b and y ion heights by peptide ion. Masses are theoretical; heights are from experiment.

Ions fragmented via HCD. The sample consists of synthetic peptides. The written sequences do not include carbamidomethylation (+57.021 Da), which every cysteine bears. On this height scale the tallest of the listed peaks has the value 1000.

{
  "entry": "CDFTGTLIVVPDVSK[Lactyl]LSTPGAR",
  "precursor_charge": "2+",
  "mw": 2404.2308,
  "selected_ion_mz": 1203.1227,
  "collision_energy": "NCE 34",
  "mz": [175.1190, 400.2303, 1087.6106, 1299.6903, 1398.7587, 1497.8271, 1610.9113],
  "height": [147, 178, 117, 1000, 444, 167, 114],
  "label": ["y1", "y4", "y10", "y12", "y13", "y14", "y15"]
}

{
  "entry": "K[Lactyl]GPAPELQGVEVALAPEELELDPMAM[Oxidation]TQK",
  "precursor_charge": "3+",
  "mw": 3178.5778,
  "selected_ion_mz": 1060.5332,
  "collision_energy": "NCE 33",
  "mz": [147.1128, 258.1448, 275.1714, 355.1976, 376.2191, 383.2107, 411.6960, 426.2347, 447.2400, 475.7507, 523.2545, 523.2875, 525.2849, 589.8062, 594.2916, 639.3405, 652.3301, 674.8590, 725.3320, 765.4141, 822.3848, 824.3839, 893.4727, 937.4117, 950.4942, 1049.5626, 1050.4958, 1115.5527, 1178.6052, 1179.6074, 1277.6736, 1292.6224, 1348.7107, 1421.6650, 1461.7948, 1532.8319, 1550.7076, 1647.7604, 1718.7976],
  "height": [49, 76, 34, 51, 149, 13, 27, 314, 32, 161, 120, 14, 206, 276, 136, 174, 99, 88, 26, 143, 1000, 140, 228, 341, 214, 236, 190, 103, 564, 186, 158, 79, 296, 45, 109, 173, 17, 242, 24],
  "label": ["y1", "b2", "y2", "b3", "y3", "b7++", "y7++", "b4", "b8++", "b9++", "y4", "b5", "b10++", "b11++", "y5", "b12++", "b6", "b13++", "y6", "b7", "y7", "y14++", "b8", "y8", "b9", "b10", "y9", "y20++", "b11", "b22++", "b12", "y11", "b13", "y12", "b14", "b15", "y13", "y14", "y15"]
}

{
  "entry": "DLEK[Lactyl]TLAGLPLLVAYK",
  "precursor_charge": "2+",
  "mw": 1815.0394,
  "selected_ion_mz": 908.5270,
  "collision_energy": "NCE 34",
  "mz": [147.1128, 229.1183, 310.1761, 358.1609, 381.2133, 480.2816, 558.2770, 593.3657, 659.3246, 706.4498, 772.4087, 803.5026, 843.4458, 900.4673, 916.5866, 973.6081, 1044.6451, 1157.7292, 1258.7770, 1458.8931],
  "height": [261, 425, 296, 237, 610, 480, 181, 180, 134, 31, 33, 1000, 53, 46, 140, 752, 718, 369, 376, 33],
  "label": ["y1", "b2", "y2", "b3", "y3", "y4", "b4", "y5", "b5", "y6", "b6", "y7", "b7", "b8", "y8", "y9", "y10", "y11", "y12", "y13"]
}

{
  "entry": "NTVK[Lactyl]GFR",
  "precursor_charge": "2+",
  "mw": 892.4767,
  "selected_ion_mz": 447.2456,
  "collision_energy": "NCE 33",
  "mz": [175.1190, 216.0979, 258.1448, 290.1661, 315.1663, 322.1874, 339.7003, 379.2088, 390.2242, 515.2824, 579.3250, 678.3933, 779.4410],
  "height": [204, 159, 26, 54, 29, 44, 40, 546, 6, 7, 1000, 663, 93],
  "label": ["y1", "b2", "b4++", "y4++", "b3", "y2", "y5++", "y3", "y6++", "b4", "y4", "y5", "y6"]
}

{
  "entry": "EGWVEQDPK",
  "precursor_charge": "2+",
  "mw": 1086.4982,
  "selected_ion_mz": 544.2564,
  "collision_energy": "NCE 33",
  "mz": [147.1128, 187.0713, 244.1292, 244.1656, 358.1847, 359.1925, 373.1506, 451.2243, 487.2511, 616.2937, 715.3621, 901.4414, 958.4629],
  "height": [148, 133, 22, 1000, 5, 60, 73, 7, 113, 419, 413, 52, 26],
  "label": ["y1", "b2", "y4++", "y2", "y6++", "y3", "b3", "y7++", "y4", "y5", "y6", "y7", "y8"]
}

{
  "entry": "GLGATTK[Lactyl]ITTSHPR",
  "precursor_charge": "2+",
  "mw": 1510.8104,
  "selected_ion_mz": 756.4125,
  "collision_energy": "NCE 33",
  "mz": [171.1128, 175.1190, 228.1343, 272.1717, 299.1714, 400.2191, 409.2306, 496.2627, 506.2827, 556.8066, 597.3104, 607.3304, 671.3597, 698.3580, 701.3828, 811.4421, 1011.5582, 1112.6058, 1213.6536, 1240.6532, 1284.6907, 1341.7122],
  "height": [184, 177, 415, 510, 106, 78, 151, 186, 36, 86, 344, 117, 71, 1000, 48, 883, 501, 675, 469, 51, 46, 199],
  "label": ["b2", "y1", "b3", "y2", "b4", "b5", "y3", "y4", "y8++", "y9++", "y5", "y10++", "y12++", "y6", "b7", "y7", "y8", "y9", "y10", "b12", "y11", "y12"]
}

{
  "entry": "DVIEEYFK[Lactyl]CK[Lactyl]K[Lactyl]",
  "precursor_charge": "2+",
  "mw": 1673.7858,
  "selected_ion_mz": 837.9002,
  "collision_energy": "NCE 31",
  "mz": [215.1026, 219.1339, 328.1867, 419.2500, 457.2293, 579.2807, 586.2719, 609.7892, 628.7788, 728.8369, 730.8525, 749.3352, 896.4036, 926.4652, 1089.5286, 1096.5198],
  "height": [878, 988, 378, 1000, 265, 3, 184, 23, 5, 5, 17, 123, 30, 10, 2, 40],
  "label": ["b2", "y1", "b3", "y2", "b4", "y3", "b5", "y7++", "b9++", "b10++", "y9++", "b6", "b7", "y5", "y6", "b8"]
}

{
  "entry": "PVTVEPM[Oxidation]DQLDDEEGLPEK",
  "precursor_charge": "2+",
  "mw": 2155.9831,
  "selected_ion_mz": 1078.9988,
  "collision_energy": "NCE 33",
  "mz": [147.1128, 197.1284, 298.1761, 373.2082, 397.2445, 526.2871, 543.3137, 801.3989, 816.3589, 1031.4528, 1272.5955, 1631.7104],
  "height": [98, 422, 627, 1000, 83, 204, 112, 136, 149, 121, 119, 209],
  "label": ["y1", "b2", "b3", "y3", "b4", "b5", "y5", "y7", "y14++", "y9", "y11", "y14"]
}

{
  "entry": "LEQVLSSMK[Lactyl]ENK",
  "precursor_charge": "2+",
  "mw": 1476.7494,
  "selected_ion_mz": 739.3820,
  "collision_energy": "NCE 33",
  "mz": [147.1128, 243.1339, 261.1557, 371.1925, 390.1983, 470.2609, 583.3450, 590.3144, 609.3077, 721.3549, 808.3869, 895.4189, 1008.5031, 1107.5714, 1217.6083, 1235.6300, 1364.6726],
  "height": [72, 409, 185, 780, 159, 186, 28, 223, 227, 167, 367, 1000, 940, 358, 17, 159, 30],
  "label": ["y1", "b2", "y2", "b3", "y3", "b4", "b5", "y4", "b10++", "y5", "y6", "y7", "y8", "y9", "b10", "y10", "y11"]
}

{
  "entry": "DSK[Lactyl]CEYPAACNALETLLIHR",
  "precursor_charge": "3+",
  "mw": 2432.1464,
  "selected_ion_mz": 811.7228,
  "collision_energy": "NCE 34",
  "mz": [175.1190, 203.0663, 312.1779, 376.7425, 403.1823, 425.2619, 476.6895, 533.3244, 538.3460, 590.3458, 651.4301, 752.4777, 881.5203, 994.6044, 1065.6415, 1179.6844],
  "height": [437, 51, 562, 17, 512, 440, 37, 20, 402, 23, 273, 660, 1000, 875, 458, 521],
  "label": ["y1", "b2", "y2", "y6++", "b3", "y3", "b7++", "y9++", "y4", "y10++", "y5", "y6", "y7", "y8", "y9", "y10"]
}